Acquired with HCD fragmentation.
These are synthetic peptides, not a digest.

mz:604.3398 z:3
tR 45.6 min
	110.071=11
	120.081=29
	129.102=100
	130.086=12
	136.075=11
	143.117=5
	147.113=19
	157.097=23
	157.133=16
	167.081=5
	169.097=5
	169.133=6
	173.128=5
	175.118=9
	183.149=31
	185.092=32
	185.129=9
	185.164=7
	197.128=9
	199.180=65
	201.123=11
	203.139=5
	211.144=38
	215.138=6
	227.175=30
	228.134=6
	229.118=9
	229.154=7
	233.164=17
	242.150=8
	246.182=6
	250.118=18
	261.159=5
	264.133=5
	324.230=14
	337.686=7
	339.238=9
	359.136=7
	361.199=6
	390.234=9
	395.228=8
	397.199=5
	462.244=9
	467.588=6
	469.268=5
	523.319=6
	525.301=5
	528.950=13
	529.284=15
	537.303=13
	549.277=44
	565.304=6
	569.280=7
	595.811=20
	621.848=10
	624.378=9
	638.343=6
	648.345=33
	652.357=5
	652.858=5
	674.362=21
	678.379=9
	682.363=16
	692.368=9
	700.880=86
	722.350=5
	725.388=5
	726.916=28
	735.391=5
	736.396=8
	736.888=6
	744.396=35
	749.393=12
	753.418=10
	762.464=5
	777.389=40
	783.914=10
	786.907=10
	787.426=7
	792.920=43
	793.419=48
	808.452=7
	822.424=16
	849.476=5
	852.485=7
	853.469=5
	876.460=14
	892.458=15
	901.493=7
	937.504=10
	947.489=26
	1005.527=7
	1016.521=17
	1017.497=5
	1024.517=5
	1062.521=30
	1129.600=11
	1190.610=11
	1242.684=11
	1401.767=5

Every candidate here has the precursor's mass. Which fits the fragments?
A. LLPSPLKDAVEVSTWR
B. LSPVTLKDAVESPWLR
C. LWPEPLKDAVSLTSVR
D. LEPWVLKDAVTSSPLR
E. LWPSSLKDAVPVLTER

A
b and y ions matched in the spectrum: 17 for A, 3 for B, 3 for C, 3 for D and 2 for E.

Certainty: secure, 99%
Assignments:
175.118	y1
361.199	y2
462.244	y3
549.277	y4
648.345	y5
777.389	y6
876.460	y7
947.489	y8
1062.521	y9
1190.610	y10
595.811	y10^2+
652.357	y11^2+
700.880	y12^2+
744.396	y13^2+
792.920	y14^2+
528.950	y14^3+
227.175	b2
324.230	b3
692.368	y12-NH3^2+
735.391	y13-H2O^2+
783.914	y14-H2O^2+
199.180	a2
339.238	int. PLK
395.228	int. LPSP
523.319	int. PSPLK
525.301	int. PLKDA
529.284	y14^3+ M+1
652.858	y11^2+ M+1
793.419	y14^2+ M+1